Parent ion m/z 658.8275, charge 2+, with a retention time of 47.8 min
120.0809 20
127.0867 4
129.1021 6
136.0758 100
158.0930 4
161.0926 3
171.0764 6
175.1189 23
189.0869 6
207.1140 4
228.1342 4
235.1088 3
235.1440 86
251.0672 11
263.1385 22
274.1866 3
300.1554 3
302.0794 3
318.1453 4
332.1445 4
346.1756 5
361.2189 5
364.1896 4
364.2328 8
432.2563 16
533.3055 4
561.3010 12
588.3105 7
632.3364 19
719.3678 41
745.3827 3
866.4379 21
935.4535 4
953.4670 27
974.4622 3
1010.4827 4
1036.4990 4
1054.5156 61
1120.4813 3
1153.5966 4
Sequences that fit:
- YVTSFSAEASVR (0.99)
Modified residues: none | Chemical formula: C58H89N15O20 | Monoisotopic mass: 1315.6408 Da | Error: -0.3 ppm | Intensity explained: 87% | Bonds covered: 10 of 11 | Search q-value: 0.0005 | Protein match: Zn-dependent peptidase (GCM10007049_28900, A0A918UUJ1) | Organism: Echinicola pacifica | Precursor neutral mass: 1315.640 Da | Order taken from the database: Y1-V2
Peak labels:
120.0809 → imm. F
136.0758 → imm. Y
158.0930 → y1-NH3+
161.0926 → internal-TS-CO
171.0764 → internal-TS-H2O
175.1189 → y1+
189.0869 → internal-TS
207.1140 → internal-SF-CO
235.1088 → internal-SF
235.1440 → a2+
263.1385 → b2+
274.1866 → y2+
346.1756 → b3-H2O+
361.2189 → y3+
364.1896 → b3+
432.2563 → y4+
561.3010 → y5+
632.3364 → y6+
719.3678 → y7+
866.4379 → y8+
935.4535 → y9-H2O+
953.4670 → y9+
1036.4990 → y10-H2O+
1054.5156 → y10+

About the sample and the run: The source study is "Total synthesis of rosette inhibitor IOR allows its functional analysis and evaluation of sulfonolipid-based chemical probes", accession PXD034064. Enzyme: trypsin.